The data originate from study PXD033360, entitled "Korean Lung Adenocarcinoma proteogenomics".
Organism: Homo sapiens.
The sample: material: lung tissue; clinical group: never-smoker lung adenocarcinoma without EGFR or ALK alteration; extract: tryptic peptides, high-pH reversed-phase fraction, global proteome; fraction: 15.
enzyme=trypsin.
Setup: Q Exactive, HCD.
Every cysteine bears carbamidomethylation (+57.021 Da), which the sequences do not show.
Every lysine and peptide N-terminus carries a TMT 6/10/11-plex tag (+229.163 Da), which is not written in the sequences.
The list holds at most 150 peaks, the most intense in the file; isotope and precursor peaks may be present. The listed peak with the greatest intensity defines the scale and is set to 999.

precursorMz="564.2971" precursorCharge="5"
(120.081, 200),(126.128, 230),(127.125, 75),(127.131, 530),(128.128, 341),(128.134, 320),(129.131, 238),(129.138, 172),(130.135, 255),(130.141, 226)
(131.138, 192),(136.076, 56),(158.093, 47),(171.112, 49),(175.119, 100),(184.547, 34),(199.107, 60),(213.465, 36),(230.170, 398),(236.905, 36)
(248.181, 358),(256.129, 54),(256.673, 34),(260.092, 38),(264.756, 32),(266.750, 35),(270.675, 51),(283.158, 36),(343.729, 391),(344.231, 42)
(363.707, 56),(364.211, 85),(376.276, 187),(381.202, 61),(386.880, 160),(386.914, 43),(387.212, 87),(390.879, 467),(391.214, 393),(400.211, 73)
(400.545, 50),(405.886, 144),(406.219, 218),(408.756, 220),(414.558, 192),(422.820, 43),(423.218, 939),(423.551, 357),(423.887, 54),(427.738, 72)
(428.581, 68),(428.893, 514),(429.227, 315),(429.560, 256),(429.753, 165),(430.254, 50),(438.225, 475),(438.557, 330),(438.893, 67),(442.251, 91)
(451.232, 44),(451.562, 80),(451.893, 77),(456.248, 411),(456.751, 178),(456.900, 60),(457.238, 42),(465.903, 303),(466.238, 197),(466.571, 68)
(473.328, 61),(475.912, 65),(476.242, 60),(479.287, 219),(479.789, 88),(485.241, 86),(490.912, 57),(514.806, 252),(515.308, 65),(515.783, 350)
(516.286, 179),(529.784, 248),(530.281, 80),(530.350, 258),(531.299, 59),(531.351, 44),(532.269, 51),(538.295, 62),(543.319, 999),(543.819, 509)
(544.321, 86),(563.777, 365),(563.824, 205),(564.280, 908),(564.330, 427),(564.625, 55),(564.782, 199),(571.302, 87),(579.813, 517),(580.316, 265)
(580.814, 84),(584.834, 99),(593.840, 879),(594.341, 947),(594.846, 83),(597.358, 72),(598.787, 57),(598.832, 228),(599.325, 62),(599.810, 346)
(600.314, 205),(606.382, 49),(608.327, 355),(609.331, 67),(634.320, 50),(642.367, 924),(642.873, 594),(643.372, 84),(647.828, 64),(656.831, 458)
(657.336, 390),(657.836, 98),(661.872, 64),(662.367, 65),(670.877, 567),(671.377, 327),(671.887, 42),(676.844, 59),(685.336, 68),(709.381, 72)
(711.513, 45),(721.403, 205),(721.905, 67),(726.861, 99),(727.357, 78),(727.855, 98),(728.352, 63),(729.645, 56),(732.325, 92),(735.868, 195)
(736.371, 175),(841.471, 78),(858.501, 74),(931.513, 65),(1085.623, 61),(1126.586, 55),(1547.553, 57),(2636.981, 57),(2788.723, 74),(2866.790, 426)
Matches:
#1 GPRGEQGFM[+15.9949]GNTGPTGAVGDRGPK [99%]
Calculated monoisotopic mass: 2816.4394 Da
Mass error: +3.5 ppm
Bond coverage: 18 of 23
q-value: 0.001
Protein's organism: Homo sapiens
Measured neutral mass: 2816.449 Da
Order not shown by the fragments: G1-R3, G4-E5, G10-N11, G19-D20
Assignments:
* 376.28 = y1
* 473.33 = y2
* 530.35 = y3
* 343.73 = y4^2+
* 858.50 = y6
* 429.75 = y6^2+
* 479.29 = y7^2+
* 514.81 = y8^2+
* 1085.62 = y9
* 543.32 = y9^2+
* 593.84 = y10^2+
* 642.37 = y11^2+
* 428.58 = y11^3+
* 670.88 = y12^2+
* 721.40 = y13^2+
* 538.30 = y15^3+
* 270.68 = b3^2+
* 363.71 = b5^2+
* 427.74 = b6^2+
* 456.25 = b7^2+
* 529.78 = b8^2+
* 841.47 = y6-NH3
* 584.83 = y10-H2O^2+
* 661.87 = y12-H2O^2+
* 662.37 = y12-NH3^2+
* 709.38 = b5-NH3
* 256.13 = internal-TGP
* 120.08 = imm F
* 230.17 = cleaved tag
* 126.13 = reporter ion
* 127.13 = reporter ion
* 127.13 = reporter ion
* 128.13 = reporter ion
* 128.13 = reporter ion
* 129.13 = reporter ion
* 129.14 = reporter ion
* 130.14 = reporter ion
* 130.14 = reporter ion
* 131.14 = reporter ion
* 344.23 = y4^2+ iso1
* 430.25 = y6^2+ iso1
* 456.75 = b7^2+ iso1
* 479.79 = y7^2+ iso1
* 515.31 = y8^2+ iso1
* 530.28 = b8^2+ iso1
* 531.35 = y3 iso1
* 543.82 = y9^2+ iso1
* 544.32 = y9^2+ iso2
* 594.34 = y10^2+ iso1
* 594.85 = y10^2+ iso2
* 642.87 = y11^2+ iso1
* 643.37 = y11^2+ iso2
* 671.38 = y12^2+ iso1
* 721.91 = y13^2+ iso1